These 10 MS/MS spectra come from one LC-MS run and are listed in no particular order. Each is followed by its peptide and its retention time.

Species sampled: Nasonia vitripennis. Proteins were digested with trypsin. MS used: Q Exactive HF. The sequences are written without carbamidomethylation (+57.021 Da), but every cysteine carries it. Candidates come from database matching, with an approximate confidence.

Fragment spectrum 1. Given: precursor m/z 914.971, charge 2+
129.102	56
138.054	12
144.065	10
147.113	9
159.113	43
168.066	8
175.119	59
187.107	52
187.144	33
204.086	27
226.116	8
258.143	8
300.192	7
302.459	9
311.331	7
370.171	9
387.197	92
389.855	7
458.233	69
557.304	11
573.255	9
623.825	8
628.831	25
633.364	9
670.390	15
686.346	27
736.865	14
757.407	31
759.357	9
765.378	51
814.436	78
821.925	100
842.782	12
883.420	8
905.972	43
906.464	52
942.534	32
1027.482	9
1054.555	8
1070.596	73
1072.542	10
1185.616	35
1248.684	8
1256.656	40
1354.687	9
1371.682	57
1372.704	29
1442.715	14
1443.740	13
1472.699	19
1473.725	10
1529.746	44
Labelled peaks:
* 175.119 = y1 +R
* 387.197 = y3 +PD
* 458.233 = y4 +A
* 557.304 = y5 +V
* 670.390 = y6 +L
* 757.407 = y7 +S
* 814.436 = y8 +G
* 942.534 = y9 +K
* 1070.596 = y10 +Q
* 1185.616 = y11 +D
* 1256.656 = y12 +A
* 628.831 = y12++
* 1371.682 = y13 +D
* 736.865 = y14++ +T
* 1529.746 = y15 +G
* 765.378 = y15++
* 821.925 = y16++ +L
* 187.107 = b2 +SV
* 300.192 = b3 +L
* 759.357 = b8
* 1072.542 = b11 +QKG
* 686.346 = b14++ +SLV
* 370.171 = y3-NH3
* 1354.687 = b14-NH3
* 159.113 = a2
* 905.972 = precursor-H2O++
* 906.464 = precursor-NH3++
* 258.143 = int(GSL)
Sequence: SVLGTDADQKGSLVAPDR
Conf.: 99%
Recorded at 41.6 min

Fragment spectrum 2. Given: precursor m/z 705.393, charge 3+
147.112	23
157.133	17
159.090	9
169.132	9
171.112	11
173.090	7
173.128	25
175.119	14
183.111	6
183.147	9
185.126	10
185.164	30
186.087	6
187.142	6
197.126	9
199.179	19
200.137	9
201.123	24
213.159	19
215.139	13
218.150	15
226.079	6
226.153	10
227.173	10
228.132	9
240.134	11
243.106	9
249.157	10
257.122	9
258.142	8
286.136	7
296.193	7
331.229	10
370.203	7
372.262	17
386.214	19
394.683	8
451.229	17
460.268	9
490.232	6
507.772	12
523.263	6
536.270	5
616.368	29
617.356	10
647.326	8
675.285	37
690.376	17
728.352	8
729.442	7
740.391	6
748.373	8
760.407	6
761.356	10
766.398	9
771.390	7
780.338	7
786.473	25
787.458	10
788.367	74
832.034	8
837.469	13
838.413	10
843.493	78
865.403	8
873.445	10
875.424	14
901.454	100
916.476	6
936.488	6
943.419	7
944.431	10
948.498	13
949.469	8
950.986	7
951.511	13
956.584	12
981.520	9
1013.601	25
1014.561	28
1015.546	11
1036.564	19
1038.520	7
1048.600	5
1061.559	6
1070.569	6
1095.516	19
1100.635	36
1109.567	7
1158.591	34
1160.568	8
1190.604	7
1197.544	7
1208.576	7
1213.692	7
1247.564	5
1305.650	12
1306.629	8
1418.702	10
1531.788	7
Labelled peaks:
* 147.112 = y1 +K
* 218.150 = y2 +A
* 331.229 = y3 +I
* 460.268 = y4 +E
* 616.368 = y6 +GV
* 729.442 = y7 +L
* 786.473 = y8 +G
* 843.493 = y9 +G
* 956.584 = y10 +L
* 1013.601 = y11 +G
* 1100.635 = y12 +S
* 1213.692 = y13 +I
* 675.285 = b6
* 788.367 = b7 +I
* 394.683 = b7++
* 901.454 = b8 +L
* 451.229 = b8++
* 507.772 = b9++ +I
* 1158.591 = b11 +SG
* 201.123 = y2-NH3
* 157.133 = int(IA-CO)
* 171.112 = int(GL)
* 185.126 = int(IA)
* 186.087 = int(AN)
* 199.179 = int(IL-CO)
* 227.173 = int(IL)
* 228.132 = int(GLG)
Sequence: RMANSDILISGLGGLGVEIAK
Conf.: 99%
Recorded at 80.9 min

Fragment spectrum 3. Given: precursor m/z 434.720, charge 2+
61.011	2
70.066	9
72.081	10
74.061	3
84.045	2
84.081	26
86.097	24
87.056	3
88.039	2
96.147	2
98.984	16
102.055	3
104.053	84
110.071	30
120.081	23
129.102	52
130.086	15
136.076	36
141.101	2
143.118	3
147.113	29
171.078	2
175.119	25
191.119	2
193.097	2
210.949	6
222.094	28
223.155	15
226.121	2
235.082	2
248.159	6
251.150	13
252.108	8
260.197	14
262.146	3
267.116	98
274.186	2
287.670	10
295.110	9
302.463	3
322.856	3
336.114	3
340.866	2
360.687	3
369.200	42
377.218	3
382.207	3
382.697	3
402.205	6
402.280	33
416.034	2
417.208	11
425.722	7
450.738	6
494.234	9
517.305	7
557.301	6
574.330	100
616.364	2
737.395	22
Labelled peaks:
* 175.119 = y1 +R
* 274.186 = y2 +V
* 402.280 = y3 +K
* 517.305 = y4 +D
* 574.330 = y5 +G
* 287.670 = y5++
* 737.395 = y6 +Y
* 369.200 = y6++
* 295.110 = b2 +MY
* 557.301 = y5-NH3
* 360.687 = y6-NH3++
* 267.116 = a2
* 425.722 = precursor-H2O++
* 72.081 = immonium V
* 84.081 = immonium K-NH3
* 88.039 = immonium D
* 104.053 = immonium M
* 136.076 = immonium Y
Sequence: MYGDKVR
Conf.: 99%
Recorded at 13.6 min

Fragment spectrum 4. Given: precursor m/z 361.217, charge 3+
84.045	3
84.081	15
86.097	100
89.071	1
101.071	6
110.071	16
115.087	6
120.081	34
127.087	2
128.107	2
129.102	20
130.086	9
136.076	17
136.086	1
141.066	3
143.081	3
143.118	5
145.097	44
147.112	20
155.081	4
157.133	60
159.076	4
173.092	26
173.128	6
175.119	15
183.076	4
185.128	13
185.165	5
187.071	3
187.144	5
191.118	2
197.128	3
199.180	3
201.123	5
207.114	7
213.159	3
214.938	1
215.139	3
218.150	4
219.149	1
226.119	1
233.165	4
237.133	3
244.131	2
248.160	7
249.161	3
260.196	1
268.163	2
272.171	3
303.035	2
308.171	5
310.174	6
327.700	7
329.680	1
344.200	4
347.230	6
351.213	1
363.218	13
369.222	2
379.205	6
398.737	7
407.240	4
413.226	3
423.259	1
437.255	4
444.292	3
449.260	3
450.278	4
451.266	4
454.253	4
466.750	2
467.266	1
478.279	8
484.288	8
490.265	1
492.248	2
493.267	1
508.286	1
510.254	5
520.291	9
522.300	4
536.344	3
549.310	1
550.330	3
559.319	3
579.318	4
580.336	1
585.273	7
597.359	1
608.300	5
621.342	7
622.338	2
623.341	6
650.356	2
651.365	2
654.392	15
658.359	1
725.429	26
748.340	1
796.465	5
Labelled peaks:
* 147.112 = y1 +K
* 248.160 = y2 +T
* 347.230 = y3 +V
* 484.288 = y4 +H
* 654.392 = y6 +GL
* 327.700 = y6++
* 725.429 = y7 +A
* 363.218 = y7++
* 796.465 = y8 +A
* 398.737 = y8++
* 449.260 = y9++ +T
* 185.128 = b2 +AL
* 129.102 = y1-H2O
* 130.086 = y1-NH3
* 268.163 = b3-H2O
* 157.133 = a2
* 115.087 = int(AA-CO)
* 143.081 = int(AA)
* 145.097 = int(TA-CO)
* 155.081 = int(TA-H2O)
* 173.092 = int(TA)
* 173.128 = int(VT-CO)
* 187.144 = int(LT-CO)
* 197.128 = int(LT-H2O)
* 201.123 = int(VT)
* 215.139 = int(LT)
* 226.119 = int(TAA-H2O)
* 237.133 = int(HV)
* 244.131 = int(TAA)
* 308.171 = int(GLH)
* 379.205 = int(AGLH)
* 407.240 = int(GLHV)
* 451.266 = int(LHVT)
* 84.081 = immonium K-NH3
* 86.097 = immonium L/I
* 110.071 = immonium H
Sequence: ALTAAGLHVTK
Conf.: 99%
Recorded at 30.4 min

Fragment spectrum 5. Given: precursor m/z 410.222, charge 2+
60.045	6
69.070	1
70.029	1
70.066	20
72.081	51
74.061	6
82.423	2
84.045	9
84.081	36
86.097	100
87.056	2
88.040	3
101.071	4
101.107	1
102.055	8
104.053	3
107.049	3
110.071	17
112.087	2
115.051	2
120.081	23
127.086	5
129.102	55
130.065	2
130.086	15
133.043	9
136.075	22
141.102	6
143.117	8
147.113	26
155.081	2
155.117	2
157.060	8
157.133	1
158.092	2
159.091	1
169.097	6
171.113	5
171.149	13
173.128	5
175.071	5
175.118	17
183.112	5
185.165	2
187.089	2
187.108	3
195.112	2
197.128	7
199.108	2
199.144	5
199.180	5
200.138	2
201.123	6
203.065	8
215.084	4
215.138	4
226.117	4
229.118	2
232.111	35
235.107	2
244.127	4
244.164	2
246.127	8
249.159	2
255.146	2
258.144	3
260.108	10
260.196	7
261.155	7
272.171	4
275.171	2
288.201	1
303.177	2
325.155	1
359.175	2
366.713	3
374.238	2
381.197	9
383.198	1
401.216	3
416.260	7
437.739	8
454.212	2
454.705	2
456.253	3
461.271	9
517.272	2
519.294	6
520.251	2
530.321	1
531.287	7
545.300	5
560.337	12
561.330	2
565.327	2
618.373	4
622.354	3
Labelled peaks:
* 147.113 = y1 +K
* 261.155 = y2 +N
* 374.238 = y3 +L
* 461.271 = y4 +S
* 560.337 = y5 +V
* 260.108 = b2 +CV
* 359.175 = b3 +V
* 129.102 = y1-H2O
* 130.086 = y1-NH3
* 244.127 = y2-NH3
* 133.043 = a1
* 232.111 = a2
* 401.216 = precursor-H2O++
* 60.045 = immonium S
* 72.081 = immonium V
* 84.081 = immonium K-NH3
* 86.097 = immonium L/I
* 87.056 = immonium N
* 101.107 = immonium K
Sequence: CVVSLNK
Conf.: 98%
Recorded at 27.6 min

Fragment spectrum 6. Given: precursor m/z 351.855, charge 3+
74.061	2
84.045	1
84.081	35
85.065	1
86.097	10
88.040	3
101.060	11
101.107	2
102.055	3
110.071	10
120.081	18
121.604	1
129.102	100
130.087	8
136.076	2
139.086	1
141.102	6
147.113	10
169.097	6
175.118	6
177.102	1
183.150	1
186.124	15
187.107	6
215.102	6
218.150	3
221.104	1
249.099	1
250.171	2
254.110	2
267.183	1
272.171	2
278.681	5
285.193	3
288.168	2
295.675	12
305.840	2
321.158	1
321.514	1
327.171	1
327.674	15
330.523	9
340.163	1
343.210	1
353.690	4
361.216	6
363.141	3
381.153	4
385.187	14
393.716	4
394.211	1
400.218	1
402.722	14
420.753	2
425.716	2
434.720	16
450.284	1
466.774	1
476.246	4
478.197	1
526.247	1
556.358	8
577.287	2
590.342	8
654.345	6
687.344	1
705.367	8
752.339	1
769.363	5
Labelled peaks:
* 147.113 = y1 +K
* 74.061 = y1++
* 450.284 = y3 +RF
* 654.345 = y5 +GM(+15.99)
* 327.674 = y5++
* 769.363 = y6 +D
* 385.187 = y6++
* 434.720 = y7++ +V
* 186.124 = b2 +GK
* 285.193 = b3 +V
* 400.218 = b4 +D
* 129.102 = y1-H2O
* 130.087 = y1-NH3
* 590.342 = y5-CH4SO
* 295.675 = y5-CH4SO++
* 705.367 = y6-CH4SO
* 752.339 = y6-NH3
* 402.722 = y7-CH4SO++
* 425.716 = y7-H2O++
* 169.097 = b2-NH3
* 267.183 = b3-H2O
* 330.523 = precursor-CH4SO+++
* 84.081 = immonium K-NH3
* 88.040 = immonium D
* 101.107 = immonium K
* 120.081 = immonium F
Sequence: GKVDGM(+15.99)RFK
Conf.: 99%
Recorded at 9.2 min

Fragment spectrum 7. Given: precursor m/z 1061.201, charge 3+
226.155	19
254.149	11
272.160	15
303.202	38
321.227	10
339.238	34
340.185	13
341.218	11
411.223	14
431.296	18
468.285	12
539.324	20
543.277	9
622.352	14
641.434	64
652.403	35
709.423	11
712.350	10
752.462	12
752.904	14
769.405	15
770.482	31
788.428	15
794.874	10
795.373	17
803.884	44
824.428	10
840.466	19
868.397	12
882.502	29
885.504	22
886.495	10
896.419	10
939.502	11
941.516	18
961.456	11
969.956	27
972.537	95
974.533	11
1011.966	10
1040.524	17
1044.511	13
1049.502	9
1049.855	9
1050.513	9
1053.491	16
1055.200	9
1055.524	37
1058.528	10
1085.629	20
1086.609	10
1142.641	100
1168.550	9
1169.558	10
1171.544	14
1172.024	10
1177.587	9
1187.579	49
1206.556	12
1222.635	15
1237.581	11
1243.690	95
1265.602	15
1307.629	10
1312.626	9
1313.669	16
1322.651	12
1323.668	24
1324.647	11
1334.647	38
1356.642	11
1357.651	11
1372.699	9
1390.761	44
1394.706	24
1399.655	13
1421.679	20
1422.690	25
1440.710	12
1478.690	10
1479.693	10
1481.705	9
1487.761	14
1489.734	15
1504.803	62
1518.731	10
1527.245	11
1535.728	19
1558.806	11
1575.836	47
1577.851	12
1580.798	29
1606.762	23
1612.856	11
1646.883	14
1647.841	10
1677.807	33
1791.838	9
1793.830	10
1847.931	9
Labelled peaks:
* 303.202 = y3 +VGK
* 431.296 = y4 +K
* 641.434 = y6 +PL
* 770.482 = y7 +E
* 885.504 = y8 +D
* 972.537 = y9 +S
* 1085.629 = y10 +I
* 1142.641 = y11 +G
* 1243.690 = y12 +T
* 622.352 = y12++
* 1390.761 = y13 +F
* 1504.803 = y14 +N
* 752.904 = y14++
* 1575.836 = y15 +A
* 788.428 = y15++
* 1646.883 = y16 +A
* 1847.931 = y18 +SN
* 1265.602 = y24++
* 1357.651 = y26++ +AL
* 1527.245 = y29++ +PLE
* 226.155 = b2 +KP
* 339.238 = b3 +L
* 468.285 = b4 +E
* 539.324 = b5 +A
* 652.403 = b6 +L
* 709.423 = b7 +G
* 840.466 = b8 +M
* 941.516 = b9 +T
* 1187.579 = b11 +DM
* 1334.647 = b12 +F
* 1421.679 = b13 +S
* 1535.728 = b14 +N
* 1606.762 = b15 +A
* 803.884 = b15++
* 1677.807 = b16 +A
* 1791.838 = b17 +N
* 896.419 = b17++
* 969.956 = b18++ +F
* 1206.556 = b23++
* 1489.734 = b28++
* 752.462 = y7-H2O
* 1487.761 = y14-NH3
* 1558.806 = y15-NH3
* 1518.731 = y29-NH3++
* 321.227 = b3-H2O
* 1169.558 = b11-H2O
* 794.874 = b15-H2O++
* 795.373 = b15-NH3++
* 961.456 = b18-NH3++
* 1011.966 = b19-NH3++
* 1055.200 = precursor-H2O+++
* 1055.524 = precursor-NH3+++
* 254.149 = int(TGI-H2O)
* 272.160 = int(TGI)
* 340.185 = int(PLE)
* 411.223 = int(PLEA)
* 1422.690 = b13 M+1
Sequence: KPLEALGMTDMFSNAANFTGISDEPLKVGK
Conf.: 99%
Recorded at 81.4 min

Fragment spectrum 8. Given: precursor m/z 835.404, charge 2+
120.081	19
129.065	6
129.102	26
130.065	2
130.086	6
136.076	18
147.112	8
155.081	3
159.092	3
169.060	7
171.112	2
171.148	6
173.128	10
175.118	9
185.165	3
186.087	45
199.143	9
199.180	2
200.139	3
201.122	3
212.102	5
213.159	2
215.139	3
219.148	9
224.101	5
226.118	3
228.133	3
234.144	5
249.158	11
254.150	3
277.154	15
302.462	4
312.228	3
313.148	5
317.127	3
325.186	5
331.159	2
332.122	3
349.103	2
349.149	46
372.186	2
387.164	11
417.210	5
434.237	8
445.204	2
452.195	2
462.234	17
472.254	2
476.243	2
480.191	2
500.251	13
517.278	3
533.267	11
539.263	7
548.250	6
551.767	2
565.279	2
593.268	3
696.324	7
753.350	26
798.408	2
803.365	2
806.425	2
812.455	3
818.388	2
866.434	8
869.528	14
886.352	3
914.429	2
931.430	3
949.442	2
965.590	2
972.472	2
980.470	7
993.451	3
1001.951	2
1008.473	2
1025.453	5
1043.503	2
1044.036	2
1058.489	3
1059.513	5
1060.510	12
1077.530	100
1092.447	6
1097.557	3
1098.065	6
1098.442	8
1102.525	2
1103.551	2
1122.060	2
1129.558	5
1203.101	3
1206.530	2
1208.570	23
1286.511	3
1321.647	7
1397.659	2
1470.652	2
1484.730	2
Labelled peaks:
* 147.112 = y1 +K
* 476.243 = y4 +SNQ
* 533.267 = y5 +G
* 696.324 = y6 +Y
* 753.350 = y7 +G
* 866.434 = y8 +I
* 980.470 = y9 +N
* 1077.530 = y10 +P
* 539.263 = y10++
* 1208.570 = y11 +M
* 1321.647 = y12 +L
* 1484.730 = y13 +Y
* 186.087 = b2 +GQ
* 349.149 = b3 +Y
* 462.234 = b4 +L
* 593.268 = b5 +M
* 129.102 = y1-H2O
* 130.086 = y1-NH3
* 372.186 = y3-NH3
* 1059.513 = y10-H2O
* 1060.510 = y10-NH3
* 169.060 = b2-NH3
* 332.122 = b3-NH3
* 445.204 = b4-NH3
* 434.237 = a4
* 565.279 = a5
* 171.112 = int(IG)
* 200.139 = int(NI-CO)
* 212.102 = int(PN)
* 228.133 = int(NI)
* 249.158 = int(YL-CO)
* 277.154 = int(YL)
* 325.186 = int(PNI)
* 387.164 = int(GSNQ)
* 136.076 = immonium Y
Sequence: GQYLMPNIGYGSNQK
Conf.: 99%
Recorded at 60.3 min

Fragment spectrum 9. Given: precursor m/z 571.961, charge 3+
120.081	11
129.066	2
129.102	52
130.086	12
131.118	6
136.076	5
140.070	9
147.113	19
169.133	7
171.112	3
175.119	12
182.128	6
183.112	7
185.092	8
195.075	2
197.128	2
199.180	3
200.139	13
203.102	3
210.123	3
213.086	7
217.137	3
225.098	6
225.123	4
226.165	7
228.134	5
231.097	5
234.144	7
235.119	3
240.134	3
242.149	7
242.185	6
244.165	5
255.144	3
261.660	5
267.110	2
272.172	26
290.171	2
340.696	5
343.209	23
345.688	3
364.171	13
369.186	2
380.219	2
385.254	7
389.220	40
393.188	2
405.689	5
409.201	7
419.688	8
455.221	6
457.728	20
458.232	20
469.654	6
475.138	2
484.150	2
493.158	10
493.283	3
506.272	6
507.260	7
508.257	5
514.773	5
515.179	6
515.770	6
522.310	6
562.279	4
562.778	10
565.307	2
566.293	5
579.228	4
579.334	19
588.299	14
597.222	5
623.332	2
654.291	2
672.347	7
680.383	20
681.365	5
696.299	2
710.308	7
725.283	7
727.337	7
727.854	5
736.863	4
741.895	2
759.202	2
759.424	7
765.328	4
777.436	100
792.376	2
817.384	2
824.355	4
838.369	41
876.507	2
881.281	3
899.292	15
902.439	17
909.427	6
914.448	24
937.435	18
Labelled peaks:
* 175.119 = y1 +R
* 272.172 = y2 +P
* 385.254 = y3 +I
* 522.310 = y4 +H
* 261.660 = y4++
* 579.334 = y5 +G
* 290.171 = y5++
* 680.383 = y6 +T
* 340.696 = y6++
* 777.436 = y7 +P
* 389.220 = y7++
* 876.507 = y8 +V
* 672.347 = y12++
* 736.863 = y13++ +E
* 242.149 = b2 +IQ
* 508.257 = b4 +EH
* 710.308 = b6 +SD
* 838.369 = b7 +Q
* 419.688 = b7++
* 937.435 = b8 +V
* 255.144 = y2-NH3
* 759.424 = y7-H2O
* 380.219 = y7-H2O++
* 727.854 = y13-H2O++
* 792.376 = y14-NH3++
* 225.123 = b2-NH3
* 169.133 = int(VP-CO)
* 197.128 = int(VP)
* 200.139 = int(QV-CO)
* 225.098 = int(HS)
* 228.134 = int(QV)
* 267.110 = int(EH)
* 393.188 = int(PTGH)
* 506.272 = int(PTGHI)
Sequence: IQEHSDQVPTGHIPR
Conf.: 99%
Recorded at 24.4 min

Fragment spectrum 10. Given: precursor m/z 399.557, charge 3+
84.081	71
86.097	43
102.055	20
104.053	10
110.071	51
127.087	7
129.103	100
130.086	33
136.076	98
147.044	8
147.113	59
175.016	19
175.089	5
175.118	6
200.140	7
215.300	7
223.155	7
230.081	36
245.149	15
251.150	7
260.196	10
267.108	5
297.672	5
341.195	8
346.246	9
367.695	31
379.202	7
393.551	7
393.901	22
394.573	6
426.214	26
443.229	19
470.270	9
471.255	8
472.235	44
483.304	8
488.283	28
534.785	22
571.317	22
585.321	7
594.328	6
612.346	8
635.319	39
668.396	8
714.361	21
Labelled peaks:
* 147.113 = y1 +K
* 346.246 = y3 +AK
* 483.304 = y4 +H
* 612.346 = y5 +E
* 341.195 = b3 +RPS
* 472.235 = b4 +M
* 585.321 = b5 +I
* 714.361 = b6 +E
* 426.214 = b7++ +H
* 129.103 = y1-H2O
* 130.086 = y1-NH3
* 297.672 = y5-H2O++
* 393.551 = precursor-H2O+++
* 84.081 = immonium K-NH3
* 86.097 = immonium L/I
* 102.055 = immonium E
* 104.053 = immonium M
* 110.071 = immonium H
Sequence: RPSMIEHAKK
Conf.: 99%
Recorded at 8.2 min